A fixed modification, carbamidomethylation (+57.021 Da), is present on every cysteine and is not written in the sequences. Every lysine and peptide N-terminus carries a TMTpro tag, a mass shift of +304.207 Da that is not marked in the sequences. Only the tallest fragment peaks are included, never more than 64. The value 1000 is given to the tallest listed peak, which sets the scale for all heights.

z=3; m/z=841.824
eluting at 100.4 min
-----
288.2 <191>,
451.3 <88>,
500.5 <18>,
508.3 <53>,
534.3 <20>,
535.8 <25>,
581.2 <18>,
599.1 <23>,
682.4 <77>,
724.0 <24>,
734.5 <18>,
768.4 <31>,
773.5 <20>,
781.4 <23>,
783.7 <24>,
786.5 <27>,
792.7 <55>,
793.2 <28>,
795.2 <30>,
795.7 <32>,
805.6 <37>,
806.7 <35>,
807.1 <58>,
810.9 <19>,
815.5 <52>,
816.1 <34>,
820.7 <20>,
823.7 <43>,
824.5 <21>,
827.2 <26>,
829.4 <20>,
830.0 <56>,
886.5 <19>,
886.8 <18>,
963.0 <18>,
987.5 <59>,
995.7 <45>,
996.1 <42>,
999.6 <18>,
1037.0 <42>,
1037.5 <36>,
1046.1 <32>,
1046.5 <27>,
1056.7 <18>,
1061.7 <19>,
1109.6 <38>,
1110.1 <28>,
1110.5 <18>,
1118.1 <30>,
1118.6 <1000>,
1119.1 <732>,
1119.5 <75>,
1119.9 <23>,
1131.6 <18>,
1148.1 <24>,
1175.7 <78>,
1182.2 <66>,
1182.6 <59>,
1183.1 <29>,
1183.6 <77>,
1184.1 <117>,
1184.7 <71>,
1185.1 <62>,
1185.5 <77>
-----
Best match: QTPAALLASGLAAVAERPVDLR
Probability: 90%
Formula: C105[13C]7H192N30[15N]2O33
Share of listed intensity explained: 32%
Bond coverage: 6 of 21
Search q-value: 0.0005
Source protein: SGNH hydrolase family (KY5_3276, A0A291QA27)
Organism: Streptomyces formicae
Precursor neutral mass: 2522.450 Da
Assignments: 1118.6 is b20++; 288.2 is y2; 995.7 is y20++; 1046.1 is y21++; 773.5 is b5; 820.7 is b15++; 534.3 is b2; 999.6 is b7

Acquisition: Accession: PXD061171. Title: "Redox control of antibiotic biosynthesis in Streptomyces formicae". The sample derives from Streptomyces formicae. The sample: material: whole-cell biomass; medium: SFM agar; time: 5 days growth. The protease used was trypsin. Which instrument and fragmentation? Orbitrap Eclipse and CID. Expect fragment mass errors of up to 0.5 m/z.